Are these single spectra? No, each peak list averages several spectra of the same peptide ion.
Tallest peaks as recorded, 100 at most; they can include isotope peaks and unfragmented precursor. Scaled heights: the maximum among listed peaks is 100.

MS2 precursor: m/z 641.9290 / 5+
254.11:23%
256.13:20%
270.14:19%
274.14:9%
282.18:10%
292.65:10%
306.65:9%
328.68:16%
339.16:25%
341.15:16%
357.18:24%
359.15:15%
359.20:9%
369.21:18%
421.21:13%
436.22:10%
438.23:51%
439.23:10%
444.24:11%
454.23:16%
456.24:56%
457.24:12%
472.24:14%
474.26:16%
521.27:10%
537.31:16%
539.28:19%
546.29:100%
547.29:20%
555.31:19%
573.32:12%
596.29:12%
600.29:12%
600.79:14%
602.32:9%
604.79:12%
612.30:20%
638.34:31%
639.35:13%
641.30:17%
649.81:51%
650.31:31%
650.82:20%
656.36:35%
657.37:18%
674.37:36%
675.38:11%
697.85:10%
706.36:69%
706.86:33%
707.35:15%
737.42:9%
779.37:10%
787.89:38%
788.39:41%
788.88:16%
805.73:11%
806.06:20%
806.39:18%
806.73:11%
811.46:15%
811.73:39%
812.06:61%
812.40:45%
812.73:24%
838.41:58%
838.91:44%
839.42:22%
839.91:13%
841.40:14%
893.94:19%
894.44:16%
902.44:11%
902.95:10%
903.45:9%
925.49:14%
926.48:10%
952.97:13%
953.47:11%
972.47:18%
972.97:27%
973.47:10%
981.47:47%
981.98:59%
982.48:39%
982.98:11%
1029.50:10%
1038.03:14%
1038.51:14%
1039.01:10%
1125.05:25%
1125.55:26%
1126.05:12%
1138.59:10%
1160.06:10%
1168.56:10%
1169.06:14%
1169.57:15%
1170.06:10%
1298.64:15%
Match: SLSSVVTVPSSSLGTQTYIC(cam)NVNHKPSNTK
How sure: 99%
Elemental formula: C136H225N39O48S
Annotation: int SSV-H2O (256.13); b3-H2O (270.14); int SSV (274.14); b4-H2O (357.18); int PSSS (359.15); y8-H2O^2 (454.23); b5-H2O (456.24); b5-H2O isotope (457.24); int PSSSL (472.24); b5 (474.26); y5 (546.29); y5 isotope (547.29); b6-H2O (555.31); b6 (573.32); y11^2 (649.81); y11^2 isotope (650.31); y11^2 2nd isotope (650.82); b7-H2O (656.36); b7-H2O isotope (657.37); b7 (674.37); b7 isotope (675.38); y12-NH3^2 (697.85); y12^2 (706.36); y12^2 isotope (706.86); y12^2 2nd isotope (707.35); y21^3 (779.37); y13^2 (787.89); y13^2 isotope (788.39); y13^2 2nd isotope (788.88); y22^3 (811.73); y22^3 isotope (812.06); y22^3 2nd isotope (812.40); y22^3 3rd isotope (812.73); y14^2 (838.41); y14^2 isotope (838.91); y14^2 2nd isotope (839.42); y14^2 3rd isotope (839.91); y15-NH3^2 (893.94); y15-NH3^2 isotope (894.44); y15^2 (902.44); y15^2 isotope (902.95); y15^2 2nd isotope (903.45); y8 (925.49); y8 isotope (926.48); y16^2 (952.97); y16^2 isotope (953.47); y17-H2O^2 (972.47); y17-NH3^2 (972.97); y17-NH3^2 isotope (973.47); y17^2 (981.47); y17^2 isotope (981.98); y17^2 2nd isotope (982.48); y17^2 3rd isotope (982.98); y18-NH3^2 (1029.50); y18^2 (1038.03); y20^2 (1125.05); y20^2 isotope (1125.55); y20^2 2nd isotope (1126.05); y10 (1138.59); y21-NH3^2 (1160.06); y21^2 (1168.56); y21^2 isotope (1169.06); y21^2 2nd isotope (1169.57); y21^2 3rd isotope (1170.06); y11 (1298.64)

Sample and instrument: Fragmentation by HCD.